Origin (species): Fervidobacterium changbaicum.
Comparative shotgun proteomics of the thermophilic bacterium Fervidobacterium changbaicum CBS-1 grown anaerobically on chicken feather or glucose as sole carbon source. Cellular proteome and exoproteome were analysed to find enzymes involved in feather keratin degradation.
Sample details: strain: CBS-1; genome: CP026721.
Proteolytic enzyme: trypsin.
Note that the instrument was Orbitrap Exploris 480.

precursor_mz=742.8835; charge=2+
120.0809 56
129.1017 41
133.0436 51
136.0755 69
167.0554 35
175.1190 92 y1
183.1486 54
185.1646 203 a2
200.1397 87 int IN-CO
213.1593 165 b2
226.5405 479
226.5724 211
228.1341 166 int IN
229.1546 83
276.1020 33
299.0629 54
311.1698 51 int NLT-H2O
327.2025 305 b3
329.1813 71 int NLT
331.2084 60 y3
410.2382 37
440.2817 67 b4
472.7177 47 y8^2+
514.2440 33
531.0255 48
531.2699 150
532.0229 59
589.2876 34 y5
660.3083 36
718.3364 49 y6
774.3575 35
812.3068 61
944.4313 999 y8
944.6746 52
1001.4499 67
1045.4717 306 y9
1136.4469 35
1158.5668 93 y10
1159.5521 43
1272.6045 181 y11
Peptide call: VINLTPEEEEGVR [99%]
PTMs: none
Monoisotopic mass: 1483.7518 Da
Cleavages seen: 8 of 12
Species: Fervidobacterium changbaicum
Measured neutral mass: 1483.752 Da
Cleavage: one end was not made by the enzyme
Order not shown by the fragments: V1-I2, P6-E7, G11-V12